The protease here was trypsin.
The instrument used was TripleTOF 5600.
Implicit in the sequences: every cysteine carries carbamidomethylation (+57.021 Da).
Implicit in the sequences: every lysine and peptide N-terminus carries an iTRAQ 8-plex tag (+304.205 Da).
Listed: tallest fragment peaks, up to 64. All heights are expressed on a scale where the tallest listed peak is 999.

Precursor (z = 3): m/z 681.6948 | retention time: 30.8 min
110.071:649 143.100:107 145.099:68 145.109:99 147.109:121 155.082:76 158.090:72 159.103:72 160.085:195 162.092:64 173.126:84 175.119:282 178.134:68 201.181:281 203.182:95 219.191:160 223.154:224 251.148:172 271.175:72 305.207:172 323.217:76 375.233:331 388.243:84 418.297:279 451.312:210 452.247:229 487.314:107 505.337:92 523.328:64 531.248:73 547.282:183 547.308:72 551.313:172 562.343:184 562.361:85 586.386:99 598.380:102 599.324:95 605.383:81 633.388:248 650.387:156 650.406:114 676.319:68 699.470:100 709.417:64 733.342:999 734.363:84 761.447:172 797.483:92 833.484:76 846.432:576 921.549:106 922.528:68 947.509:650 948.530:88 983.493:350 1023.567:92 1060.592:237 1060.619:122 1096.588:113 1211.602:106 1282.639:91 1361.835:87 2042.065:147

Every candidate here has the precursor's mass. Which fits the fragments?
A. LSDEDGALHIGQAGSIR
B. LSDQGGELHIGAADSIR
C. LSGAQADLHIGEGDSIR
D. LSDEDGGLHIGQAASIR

C, i.e. LSGAQADLHIGEGDSIR.

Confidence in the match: 99%
Matched peaks: 175.119 (y1 +R), 375.233 (y3 +SI), 547.282 (y5 +GD), 676.319 (y6 +E), 733.342 (y7 +G), 846.432 (y8 +I), 983.493 (y9 +H), 1096.588 (y10 +L), 1211.602 (y11 +D), 1282.639 (y12 +A), 418.297 (b1 +L), 562.343 (b3 +SG), 633.388 (b4 +A), 761.447 (b5 +Q), 947.509 (b7 +AD), 1060.592 (b8 +L), 599.324 (b9++ +H), 158.090 (y1-NH3), 271.175 (y2-NH3), 487.314 (b2-H2O), 110.071 (H immonium)